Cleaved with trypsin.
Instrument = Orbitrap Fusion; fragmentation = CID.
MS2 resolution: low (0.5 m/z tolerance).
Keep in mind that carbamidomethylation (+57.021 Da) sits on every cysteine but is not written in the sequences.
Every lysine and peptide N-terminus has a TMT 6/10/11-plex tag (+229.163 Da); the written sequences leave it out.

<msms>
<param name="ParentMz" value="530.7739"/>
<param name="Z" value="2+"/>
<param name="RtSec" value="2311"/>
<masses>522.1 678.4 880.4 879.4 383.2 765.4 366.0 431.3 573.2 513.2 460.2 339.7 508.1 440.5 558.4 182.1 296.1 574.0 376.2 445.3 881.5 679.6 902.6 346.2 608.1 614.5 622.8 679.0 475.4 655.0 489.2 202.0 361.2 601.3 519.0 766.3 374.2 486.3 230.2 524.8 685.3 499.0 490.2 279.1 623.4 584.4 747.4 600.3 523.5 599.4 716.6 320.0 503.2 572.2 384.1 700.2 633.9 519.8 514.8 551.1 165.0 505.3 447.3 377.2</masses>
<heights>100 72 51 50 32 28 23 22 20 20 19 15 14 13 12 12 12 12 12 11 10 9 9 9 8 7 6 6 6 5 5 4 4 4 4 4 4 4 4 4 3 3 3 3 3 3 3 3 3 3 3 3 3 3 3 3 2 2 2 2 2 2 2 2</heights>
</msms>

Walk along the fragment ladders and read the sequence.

Precursor m/z 530.7739 at 2+ works out to 1059.533 Da neutral mass.

y ladder from the C-terminus, baseline water + proton = 19.018:
y1 182.1: +163.1 = Y
y2 296.1: +114.0 = N
y3 383.2: +87.1 = S
y5 601.3: +218.1 = a mass that would fit A + F, or A + M(+15.99), or M + S
Step from the last y ion to MH+: 459.2 = a mass that would fit D + D, or E + T, or M + V, after taking off the terminal +229.16

b fragments, read from the N-terminus, starting with one proton (1.007):
b1 361.2: +360.2 = M with the terminal +229.16
b2 460.2: +99.0 = V
b4 678.4: +218.2 = a mass that would fit A + F, or A + M(+15.99), or M + S
b5 765.4: +87.0 = S
b6 879.4: +114.0 = N
Interval from the last b ion to the full peptide (MH+ less H2O): 163.1 = Y

The steps fix MV{218.2}SNY, where a mass stands for residues that they leave open.

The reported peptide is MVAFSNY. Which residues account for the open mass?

Gap 218.2 -> AF (218.106)
The whole peptide comes to 1059.526 Da, against 1059.533 measured.

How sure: 95%
Matched peaks: 522.1: p-H2O++ | 678.4: b4 | 879.4: b6 | 383.2: y3 | 765.4: b5 | 366.0: y3-NH3 | 513.2: b3-H2O | 460.2: b2 | 182.1: y1 | 296.1: y2 | 361.2: b1 | 601.3: y5 | 766.3: b5 isotope | 279.1: y2-NH3 | 747.4: b5-H2O | 503.2: a3 | 384.1: y3 isotope